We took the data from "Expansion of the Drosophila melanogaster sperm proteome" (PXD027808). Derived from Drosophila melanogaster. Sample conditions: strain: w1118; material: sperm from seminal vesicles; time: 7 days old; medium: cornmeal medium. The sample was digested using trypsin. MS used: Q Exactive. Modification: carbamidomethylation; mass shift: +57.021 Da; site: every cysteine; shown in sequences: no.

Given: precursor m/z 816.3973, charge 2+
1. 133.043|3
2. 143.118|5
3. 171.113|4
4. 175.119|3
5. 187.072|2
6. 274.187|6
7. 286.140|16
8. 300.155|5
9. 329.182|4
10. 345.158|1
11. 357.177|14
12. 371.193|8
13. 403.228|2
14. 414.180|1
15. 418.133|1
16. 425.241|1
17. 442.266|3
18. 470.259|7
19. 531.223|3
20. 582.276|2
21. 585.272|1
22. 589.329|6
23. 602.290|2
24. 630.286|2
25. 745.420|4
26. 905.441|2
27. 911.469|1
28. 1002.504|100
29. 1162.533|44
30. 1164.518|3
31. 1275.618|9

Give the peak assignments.
m/z 175.12: y1 +R
m/z 274.19: y2 +V
m/z 403.23: y3 +E
m/z 589.33: y5 +SV
m/z 745.42: y7 +GV
m/z 1002.50: y9 +PC
m/z 1162.53: y10 +C
m/z 1275.62: y11 +L
m/z 171.11: b2 +AV
m/z 286.14: b3 +D
m/z 357.18: b4 +A
m/z 470.26: b5 +L
m/z 630.29: b6 +C
m/z 143.12: a2
m/z 329.18: a4
m/z 442.27: a5
m/z 187.07: int. DA
m/z 300.16: int. DAL
m/z 345.16: int. ALC
m/z 414.18: int. PCGV
m/z 133.04: Imm-C(cam)

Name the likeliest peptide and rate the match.
AVDALCPCGVSVEVR, confident

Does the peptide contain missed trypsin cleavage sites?
Missed cleavages: none.

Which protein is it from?
Cytosol aminopeptidase (S-Lap5, Q8T4F1), residues 248 to 262 (shared; other genes: 1).

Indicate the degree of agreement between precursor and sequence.
Referenced to the computed m/z of 816.3976, the error is -0.4 ppm.